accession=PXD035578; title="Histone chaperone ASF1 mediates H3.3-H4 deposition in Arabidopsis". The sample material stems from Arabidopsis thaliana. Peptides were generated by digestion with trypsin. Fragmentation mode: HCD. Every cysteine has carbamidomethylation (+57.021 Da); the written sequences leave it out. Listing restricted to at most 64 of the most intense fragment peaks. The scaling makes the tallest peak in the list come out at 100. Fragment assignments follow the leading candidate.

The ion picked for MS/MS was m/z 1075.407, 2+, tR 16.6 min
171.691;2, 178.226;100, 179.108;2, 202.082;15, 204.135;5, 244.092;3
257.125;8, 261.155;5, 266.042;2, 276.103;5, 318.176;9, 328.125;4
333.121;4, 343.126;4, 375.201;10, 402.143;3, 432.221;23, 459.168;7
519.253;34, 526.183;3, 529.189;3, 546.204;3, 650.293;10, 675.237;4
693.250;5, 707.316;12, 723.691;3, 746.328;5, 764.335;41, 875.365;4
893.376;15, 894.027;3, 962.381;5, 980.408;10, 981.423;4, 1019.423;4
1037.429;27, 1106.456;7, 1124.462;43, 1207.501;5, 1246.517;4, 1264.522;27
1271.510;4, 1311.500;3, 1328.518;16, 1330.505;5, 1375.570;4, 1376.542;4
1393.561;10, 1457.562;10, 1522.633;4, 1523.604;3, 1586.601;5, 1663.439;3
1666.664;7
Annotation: 202.082 -> b3, 204.135 -> y2, 244.092 -> internal EGG, 261.155 -> y3, 276.103 -> internal GMS, 318.176 -> y4, 333.121 -> b4, 375.201 -> y5, 402.143 -> b5-18, 432.221 -> y6, 459.168 -> b6-18, 519.253 -> y7, 546.204 -> b7-18, 650.293 -> y8, 675.237 -> b8-18, 693.250 -> b8, 707.316 -> y9, 746.328 -> y10-18, 764.335 -> y10, 875.365 -> y11-18, 893.376 -> y11, 980.408 -> y12, 1019.423 -> y13-18, 1037.429 -> y13, 1106.456 -> y14-18, 1124.462 -> y14, 1207.501 -> y15-64, 1264.522 -> y16-64, 1271.510 -> y15, 1311.500 -> y16-17, 1328.518 -> y16, 1393.561 -> y17-64, 1457.562 -> y17, 1586.601 -> y18, 1666.664 -> y20-64
Assignment: SGGMSGSEEGM[Oxidation]SGSEGGMSGGGGGK
Match confidence: near certain
Backbone bonds with an ion: 19 of 24 | Peptide ends: one end was not made by the enzyme